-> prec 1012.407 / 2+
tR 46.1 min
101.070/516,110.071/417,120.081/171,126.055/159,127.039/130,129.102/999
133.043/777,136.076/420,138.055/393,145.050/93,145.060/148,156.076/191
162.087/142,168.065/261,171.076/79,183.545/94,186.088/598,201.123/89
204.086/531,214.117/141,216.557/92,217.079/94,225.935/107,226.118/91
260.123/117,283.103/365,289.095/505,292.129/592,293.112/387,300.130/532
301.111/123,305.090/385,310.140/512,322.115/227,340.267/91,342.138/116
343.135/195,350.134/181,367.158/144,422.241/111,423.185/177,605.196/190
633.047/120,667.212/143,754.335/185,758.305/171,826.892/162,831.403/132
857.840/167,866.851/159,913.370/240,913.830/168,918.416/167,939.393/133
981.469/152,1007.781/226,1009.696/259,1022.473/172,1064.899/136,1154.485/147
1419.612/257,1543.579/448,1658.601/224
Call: SGC[Carbamidomethyl]QGDSGGPLHC[Carbamidomethyl]MVNGQY
ID confidence: 0.90
Lower-ranked matches: none found
Mods: carbamidomethylation on C3 and carbamidomethylation on C13 | Calculated monoisotopic mass: 2022.7982 Da | Intensity explained: 37% | Bond coverage: 5 of 18 | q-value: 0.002 | Measured neutral mass: 2022.799 Da | Stretches of unproven order: S1-G2, Q4-D6, S7-N16, Q18-Y19
Fragment matches:
310.140  y2
367.158  y3
1419.612  y13
145.060  b2
305.090  b3
605.196  b6
857.840  b17 2+
292.129  y2-H2O
293.112  y2-NH3
350.134  y3-NH3
300.130  int(NGQ)
301.111  int(QGD)
101.070  imm. Q
110.071  imm. H
133.043  imm. C(cam)
136.076  imm. Y

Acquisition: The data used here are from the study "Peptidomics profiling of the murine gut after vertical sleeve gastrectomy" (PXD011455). Organism: Mus musculus. Recorded for this sample: extract: 80% acetonitrile supernatant, HLB solid phase extraction, reduced and alkylated peptides. The spectra come from peptides that were not subjected to protease digestion. Instrument: Q Exactive.